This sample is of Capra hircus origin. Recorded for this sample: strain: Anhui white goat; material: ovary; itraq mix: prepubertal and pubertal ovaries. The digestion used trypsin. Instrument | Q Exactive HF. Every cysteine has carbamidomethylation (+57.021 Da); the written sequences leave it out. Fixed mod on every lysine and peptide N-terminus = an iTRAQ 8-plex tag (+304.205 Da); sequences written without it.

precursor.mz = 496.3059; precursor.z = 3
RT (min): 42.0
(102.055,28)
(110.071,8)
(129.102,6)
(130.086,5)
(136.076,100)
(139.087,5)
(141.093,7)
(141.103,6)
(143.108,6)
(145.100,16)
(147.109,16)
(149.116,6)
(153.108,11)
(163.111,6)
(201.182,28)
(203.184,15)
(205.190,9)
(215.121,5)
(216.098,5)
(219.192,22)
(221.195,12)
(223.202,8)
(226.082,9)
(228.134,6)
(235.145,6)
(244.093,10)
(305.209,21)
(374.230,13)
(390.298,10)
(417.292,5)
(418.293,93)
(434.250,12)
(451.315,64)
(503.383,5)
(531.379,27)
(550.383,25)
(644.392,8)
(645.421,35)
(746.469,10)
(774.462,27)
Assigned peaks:
Imm-Y: 136.076
b1: 418.293
y1: 451.315
b3: 645.421
Imm-E: 102.055
b4: 774.462
b2: 531.379
y2: 550.383
cleaved tag: 305.209
a4: 746.469
a1: 390.298
NE internal: 244.093
NE-H2O internal: 226.082
IN internal: 228.134
NE-CO internal: 216.098
a2: 503.383
ID: LINEYVK
ID confidence: 0.99
Other possibilities: none
Theoretical neutral mass: 1485.9016 Da
Error: -3.9 ppm
Explained intensity: 66%
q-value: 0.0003